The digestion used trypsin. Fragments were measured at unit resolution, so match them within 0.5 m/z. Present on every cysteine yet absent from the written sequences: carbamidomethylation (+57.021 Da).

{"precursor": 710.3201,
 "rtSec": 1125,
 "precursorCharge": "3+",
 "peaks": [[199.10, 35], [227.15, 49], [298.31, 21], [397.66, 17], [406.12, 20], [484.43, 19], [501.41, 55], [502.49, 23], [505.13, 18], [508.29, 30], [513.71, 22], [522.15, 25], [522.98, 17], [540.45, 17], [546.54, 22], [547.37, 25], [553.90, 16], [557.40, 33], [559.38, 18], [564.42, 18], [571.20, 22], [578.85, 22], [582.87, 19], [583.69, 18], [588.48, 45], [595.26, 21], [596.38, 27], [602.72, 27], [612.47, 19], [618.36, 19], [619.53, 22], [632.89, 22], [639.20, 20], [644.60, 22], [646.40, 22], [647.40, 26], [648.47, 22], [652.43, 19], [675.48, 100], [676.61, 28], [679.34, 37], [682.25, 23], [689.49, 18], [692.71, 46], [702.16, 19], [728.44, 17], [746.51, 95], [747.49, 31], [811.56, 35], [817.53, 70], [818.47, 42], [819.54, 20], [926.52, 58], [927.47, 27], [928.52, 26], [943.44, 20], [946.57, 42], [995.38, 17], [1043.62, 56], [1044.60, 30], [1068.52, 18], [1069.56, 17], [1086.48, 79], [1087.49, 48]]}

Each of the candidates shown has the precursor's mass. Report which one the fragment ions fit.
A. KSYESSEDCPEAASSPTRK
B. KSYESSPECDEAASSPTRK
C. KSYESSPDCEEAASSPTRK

Answer: A

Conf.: confident
Explained peaks:
y6 675.48
y7 746.51
b9 1086.48
y8 817.53
b8 926.52
y10 1043.62
y4 501.41
b9 M+1 1087.49
b12(2+) 692.71
y5 588.48
y9 946.57
y8 M+1 818.47
y15(2+) 811.56
y7 M+1 747.49
y10 M+1 1044.60
b4 508.29
y6 M+1 676.61
y11(2+) 602.72
b8 M+1 927.47
y4 M+1 502.49
b6 682.25
b5 595.26
b5(2+) 298.31
b9-18 1068.52